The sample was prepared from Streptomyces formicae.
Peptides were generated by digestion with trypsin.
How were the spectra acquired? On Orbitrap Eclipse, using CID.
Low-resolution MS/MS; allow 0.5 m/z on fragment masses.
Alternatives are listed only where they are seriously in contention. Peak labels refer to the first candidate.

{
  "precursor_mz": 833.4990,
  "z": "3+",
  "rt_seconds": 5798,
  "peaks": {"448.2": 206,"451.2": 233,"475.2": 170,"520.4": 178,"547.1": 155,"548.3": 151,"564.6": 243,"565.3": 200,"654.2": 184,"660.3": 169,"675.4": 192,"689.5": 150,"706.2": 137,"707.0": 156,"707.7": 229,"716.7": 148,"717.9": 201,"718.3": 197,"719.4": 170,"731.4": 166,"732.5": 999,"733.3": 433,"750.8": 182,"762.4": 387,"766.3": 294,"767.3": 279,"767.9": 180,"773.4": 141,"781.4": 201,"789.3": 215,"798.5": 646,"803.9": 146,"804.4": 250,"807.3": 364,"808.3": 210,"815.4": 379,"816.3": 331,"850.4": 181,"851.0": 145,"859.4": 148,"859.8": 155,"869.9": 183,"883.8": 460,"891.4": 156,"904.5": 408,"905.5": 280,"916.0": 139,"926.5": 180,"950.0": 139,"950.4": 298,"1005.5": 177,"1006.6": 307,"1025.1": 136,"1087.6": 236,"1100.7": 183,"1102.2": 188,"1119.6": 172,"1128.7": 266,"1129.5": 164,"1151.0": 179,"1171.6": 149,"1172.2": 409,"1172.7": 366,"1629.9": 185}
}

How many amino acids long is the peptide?
The peptide has 19 residues.

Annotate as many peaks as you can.
y1: 451.2
y4: 732.5
y6: 926.5
y7^2: 520.4
b2: 475.2
b4: 689.5
b6: 859.4
b8: 1087.6
b14: 1629.9
b14^2: 815.4
b15^2: 883.8
b18^2: 1025.1
y4+i: 733.3

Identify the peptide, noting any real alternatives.
(+304.21)-GITIGILDSGIDLGHPALK(+304.21)
P(correct): 0.99